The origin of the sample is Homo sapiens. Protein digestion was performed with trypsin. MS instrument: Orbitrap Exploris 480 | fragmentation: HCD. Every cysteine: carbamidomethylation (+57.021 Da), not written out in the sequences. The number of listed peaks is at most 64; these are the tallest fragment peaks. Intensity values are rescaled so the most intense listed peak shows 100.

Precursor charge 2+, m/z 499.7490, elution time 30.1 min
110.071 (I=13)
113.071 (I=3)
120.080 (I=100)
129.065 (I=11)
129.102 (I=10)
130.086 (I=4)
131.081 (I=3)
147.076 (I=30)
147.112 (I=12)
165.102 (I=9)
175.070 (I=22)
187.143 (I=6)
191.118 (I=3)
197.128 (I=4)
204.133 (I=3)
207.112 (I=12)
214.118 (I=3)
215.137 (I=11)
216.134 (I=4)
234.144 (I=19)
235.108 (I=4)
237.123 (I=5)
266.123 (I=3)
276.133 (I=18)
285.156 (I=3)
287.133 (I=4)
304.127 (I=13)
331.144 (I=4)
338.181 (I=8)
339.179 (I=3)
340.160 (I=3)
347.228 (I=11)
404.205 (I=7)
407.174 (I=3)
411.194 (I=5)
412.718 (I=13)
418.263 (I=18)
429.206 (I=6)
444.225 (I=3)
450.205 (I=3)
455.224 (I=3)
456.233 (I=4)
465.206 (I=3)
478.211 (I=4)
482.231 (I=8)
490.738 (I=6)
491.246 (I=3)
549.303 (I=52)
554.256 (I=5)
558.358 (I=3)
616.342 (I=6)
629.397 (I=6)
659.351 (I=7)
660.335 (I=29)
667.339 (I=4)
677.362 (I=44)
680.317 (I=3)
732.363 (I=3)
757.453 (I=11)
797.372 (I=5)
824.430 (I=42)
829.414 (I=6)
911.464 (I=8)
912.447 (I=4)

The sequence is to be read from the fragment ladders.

The 2+ precursor at m/z 499.7490 corresponds to a neutral mass of 997.483 Da.

y ladder, read from the C-terminal end, beginning with water plus a proton (19.018):
y1 147.112: +128.094 = K
y2 234.144: +87.032 = S
y3 347.228: +113.084 = L/I
y4 418.263: +71.035 = A
y5 549.303: +131.040 = M
y6 677.362: +128.059 = Q
y7 824.430: +147.068 = F
y8 911.464: +87.034 = S
Step from the final y ion to the whole peptide (MH+): 87.03 = S

It matches SSFQMALSK, which is 997.490 Da by calculation. The mass differences alone cannot distinguish L from I.

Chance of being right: 99%
Fragment ions: 147.112 = y1; 234.144 = y2; 347.228 = y3; 418.263 = y4; 549.303 = y5; 677.362 = y6; 824.430 = y7; 412.718 = y7++; 911.464 = y8; 456.233 = y8++; 175.070 = b2; 129.102 = y1-H2O; 130.086 = y1-NH3; 216.134 = y2-H2O; 659.351 = y6-H2O; 660.335 = y6-NH3; 404.205 = y7-NH3++; 304.127 = b3-H2O; 147.076 = a2; 207.112 = int(SF-CO); 235.108 = int(SF); 276.133 = int(FQ); 331.144 = int(QMA); 407.174 = int(FQM); 444.225 = int(QMAL); 478.211 = int(FQMA); 120.080 = Imm-F